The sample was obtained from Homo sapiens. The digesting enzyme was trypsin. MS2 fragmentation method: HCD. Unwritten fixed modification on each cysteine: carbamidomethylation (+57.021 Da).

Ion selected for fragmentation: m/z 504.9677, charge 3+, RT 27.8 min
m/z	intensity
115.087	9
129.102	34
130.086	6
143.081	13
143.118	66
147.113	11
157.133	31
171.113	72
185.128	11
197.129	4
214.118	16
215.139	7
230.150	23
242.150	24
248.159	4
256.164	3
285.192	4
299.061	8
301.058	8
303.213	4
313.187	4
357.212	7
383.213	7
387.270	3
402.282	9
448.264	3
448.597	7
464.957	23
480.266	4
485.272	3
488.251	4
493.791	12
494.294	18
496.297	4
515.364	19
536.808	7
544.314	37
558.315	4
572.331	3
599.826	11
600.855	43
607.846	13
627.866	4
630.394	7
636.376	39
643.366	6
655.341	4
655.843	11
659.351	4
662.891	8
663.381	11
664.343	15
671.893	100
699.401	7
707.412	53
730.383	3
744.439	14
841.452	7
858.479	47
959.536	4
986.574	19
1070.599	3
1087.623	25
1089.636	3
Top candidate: VAAAITKNNDLVRK
Certainty: firm
Elemental formula: C65H117N21O20; Calculated mass: 1511.8784 Da; Precursor mass error: +1.9 ppm; Explained intensity: 81%; From protein: Tropomodulin-2 (TMOD2, Q9NZR1); Precursor neutral mass: 1511.881 Da; Stretches of unproven order: none
Fragment annotation: 115.087 (int(AA-CO)), 129.102 (y1-H2O), 130.086 (y1-NH3), 143.081 (int(AA)), 143.118 (a2), 147.113 (y1), 157.133 (int(AI-CO)), 171.113 (b2), 185.128 (int(AI)), 197.129 (int(IT-H2O)), 214.118 (int(AAA)), 215.139 (int(IT)), 230.150 (int(TK)), 242.150 (b3), 256.164 (int(AAI)), 285.192 (a4), 303.213 (y2), 313.187 (b4), 357.212 (int(AAIT)), 402.282 (y3), 448.264 (y12³⁺), 485.272 (y8-NH3²⁺), 493.791 (y8²⁺), 515.364 (y4), 544.314 (y9²⁺), 600.855 (y10²⁺), 627.866 (y11-NH3²⁺), 630.394 (y5), 636.376 (y11²⁺), 662.891 (y12-H2O²⁺), 663.381 (y12-NH3²⁺), 671.893 (y12²⁺), 707.412 (y13²⁺), 744.439 (y6), 841.452 (y7-NH3), 858.479 (y7), 986.574 (y8), 1070.599 (y9-NH3), 1087.623 (y9)